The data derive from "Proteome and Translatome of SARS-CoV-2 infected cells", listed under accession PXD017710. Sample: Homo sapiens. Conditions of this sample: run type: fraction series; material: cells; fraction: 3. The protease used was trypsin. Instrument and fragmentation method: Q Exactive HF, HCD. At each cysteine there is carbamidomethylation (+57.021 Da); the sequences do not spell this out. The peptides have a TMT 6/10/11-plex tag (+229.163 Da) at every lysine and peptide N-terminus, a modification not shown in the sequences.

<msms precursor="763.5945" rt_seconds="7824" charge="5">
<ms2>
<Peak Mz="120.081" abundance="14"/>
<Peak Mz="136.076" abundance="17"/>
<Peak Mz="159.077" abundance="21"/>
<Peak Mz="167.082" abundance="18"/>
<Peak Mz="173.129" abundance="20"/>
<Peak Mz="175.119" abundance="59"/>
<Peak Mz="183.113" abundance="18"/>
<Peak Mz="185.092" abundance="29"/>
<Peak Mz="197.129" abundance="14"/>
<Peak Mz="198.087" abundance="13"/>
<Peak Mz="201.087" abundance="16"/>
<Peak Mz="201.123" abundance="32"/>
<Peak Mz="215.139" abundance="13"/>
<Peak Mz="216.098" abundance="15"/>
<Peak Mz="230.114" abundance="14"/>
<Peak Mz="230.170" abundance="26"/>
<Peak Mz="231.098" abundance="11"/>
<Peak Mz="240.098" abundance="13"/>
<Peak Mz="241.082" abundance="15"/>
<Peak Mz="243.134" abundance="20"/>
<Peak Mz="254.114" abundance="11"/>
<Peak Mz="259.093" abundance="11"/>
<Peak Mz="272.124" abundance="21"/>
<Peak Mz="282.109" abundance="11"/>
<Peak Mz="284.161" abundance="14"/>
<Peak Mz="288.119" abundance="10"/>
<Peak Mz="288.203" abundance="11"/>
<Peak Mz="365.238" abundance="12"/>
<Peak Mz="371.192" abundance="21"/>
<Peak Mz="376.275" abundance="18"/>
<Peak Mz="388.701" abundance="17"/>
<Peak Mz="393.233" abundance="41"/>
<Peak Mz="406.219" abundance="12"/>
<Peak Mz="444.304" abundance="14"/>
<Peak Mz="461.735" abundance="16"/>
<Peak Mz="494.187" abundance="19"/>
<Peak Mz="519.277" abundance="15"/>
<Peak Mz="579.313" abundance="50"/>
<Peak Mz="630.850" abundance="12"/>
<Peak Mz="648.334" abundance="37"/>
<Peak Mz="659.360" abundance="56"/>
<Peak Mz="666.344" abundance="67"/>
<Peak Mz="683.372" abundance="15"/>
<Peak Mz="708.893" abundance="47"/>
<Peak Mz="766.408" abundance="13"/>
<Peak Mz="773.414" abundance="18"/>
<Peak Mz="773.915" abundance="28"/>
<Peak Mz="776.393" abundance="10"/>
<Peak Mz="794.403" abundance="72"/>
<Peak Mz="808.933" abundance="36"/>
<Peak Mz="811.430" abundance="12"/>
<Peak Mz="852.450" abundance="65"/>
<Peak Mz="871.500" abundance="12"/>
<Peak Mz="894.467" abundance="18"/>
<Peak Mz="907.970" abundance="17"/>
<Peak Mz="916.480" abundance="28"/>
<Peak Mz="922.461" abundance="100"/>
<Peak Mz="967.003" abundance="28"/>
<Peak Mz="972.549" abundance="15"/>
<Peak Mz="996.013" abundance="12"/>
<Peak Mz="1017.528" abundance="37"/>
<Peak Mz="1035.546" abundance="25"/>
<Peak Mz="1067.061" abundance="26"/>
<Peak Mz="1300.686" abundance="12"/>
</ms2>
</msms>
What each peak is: [(922.461, "b(5)"), (794.403, "b(4)"), (666.344, "b(3)"), (852.450, "y(16)++"), (175.119, "y(1)"), (659.360, "y(12)++"), (579.313, "b(2)"), (708.893, "y(13)++"), (393.233, "b(1)"), (1017.528, "y(19)++"), (648.334, "b(3)-H2O"), (808.933, "y(15)++"), (201.123, "int TV"), (916.480, "y(17)++"), (967.003, "y(18)++"), (773.915, "y(14)++ M+1"), (230.170, "tag ion"), (1067.061, "y(20)++"), (1035.546, "b(6)"), (371.192, "int QIE"), (272.124, "int AAE"), (159.077, "int SA"), (173.129, "int TV-CO"), (243.134, "int IE"), (773.414, "y(14)++"), (894.467, "a(5)"), (183.113, "int TV-H2O"), (136.076, "imm. Y"), (907.970, "y(17)-NH3++"), (201.087, "int AE"), (972.549, "y(8)-NH3"), (241.082, "int EE-H2O"), (216.098, "int SQ"), (230.114, "int TQ"), (444.304, "y(3)"), (197.129, "int TL-H2O"), (766.408, "a(4)"), (215.139, "int TL"), (198.087, "int SQ-H2O"), (1300.686, "y(12)-NH3"), (365.238, "a(1)"), (871.500, "y(7)-NH3"), (630.850, "y(11)++"), (231.098, "int ET"), (259.093, "int EE"), (254.114, "int AAE-H2O"), (288.119, "int SAE"), (776.393, "b(4)-H2O")]
Likeliest peptide: YWSQQIEESTTVVTTQSAEVGAAETTLTELRR
Match probability: 99%
Lower-ranked matches: none found
Modifications: only the fixed ones | Chemical formula: C161[13C]4H266N43[15N]O59 | Calculated monoisotopic mass: 3812.9271 Da | Intensity explained: 84% | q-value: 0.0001 | Observed mass: 3812.936 Da